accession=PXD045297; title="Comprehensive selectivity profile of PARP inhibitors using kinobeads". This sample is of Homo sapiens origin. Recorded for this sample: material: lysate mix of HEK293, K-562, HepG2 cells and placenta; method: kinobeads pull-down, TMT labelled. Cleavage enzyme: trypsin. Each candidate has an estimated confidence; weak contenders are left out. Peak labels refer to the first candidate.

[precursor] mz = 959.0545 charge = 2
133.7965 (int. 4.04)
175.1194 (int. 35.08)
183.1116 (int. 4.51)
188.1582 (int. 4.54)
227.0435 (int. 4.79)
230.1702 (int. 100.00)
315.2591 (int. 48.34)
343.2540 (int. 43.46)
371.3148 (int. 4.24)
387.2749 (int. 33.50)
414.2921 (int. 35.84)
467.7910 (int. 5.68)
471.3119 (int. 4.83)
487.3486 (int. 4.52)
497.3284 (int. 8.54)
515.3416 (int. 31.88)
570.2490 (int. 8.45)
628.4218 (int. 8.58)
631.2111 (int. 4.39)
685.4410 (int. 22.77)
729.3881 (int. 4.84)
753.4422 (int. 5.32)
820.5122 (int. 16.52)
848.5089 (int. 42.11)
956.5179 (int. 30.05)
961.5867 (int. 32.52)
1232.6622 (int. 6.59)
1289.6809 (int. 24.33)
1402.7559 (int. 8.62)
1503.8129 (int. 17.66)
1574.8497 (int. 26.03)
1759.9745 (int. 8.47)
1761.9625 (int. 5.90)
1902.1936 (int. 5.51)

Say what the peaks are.
175.12: y(1) +R; 387.27: y(3) +VL; 956.52: y(8); 1232.66: y(10) +YL; 1289.68: y(11) +G; 1402.76: y(12) +L; 1503.81: y(13) +T; 1574.85: y(14) +A; 343.25: b(1) +(+229.16)-I; 414.29: b(2) +A; 515.34: b(3) +T; 628.42: b(4) +L; 685.44: b(5) +G; 848.51: b(6) +Y; 961.59: b(7) +L; 497.33: b(3)-H2O; 315.26: a(1); 487.35: a(3); 820.51: a(6); 570.25: int(PTQQD); 230.17: whole tag

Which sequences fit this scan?
(+229.16)-IATLGYLPTQQDVLR
Confidence: 99%

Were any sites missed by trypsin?
None present.

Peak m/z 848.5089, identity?
Ion: b(6). m/z: 848.5089. Corresponds to the first 6 residues (IATLGY), charge 1+.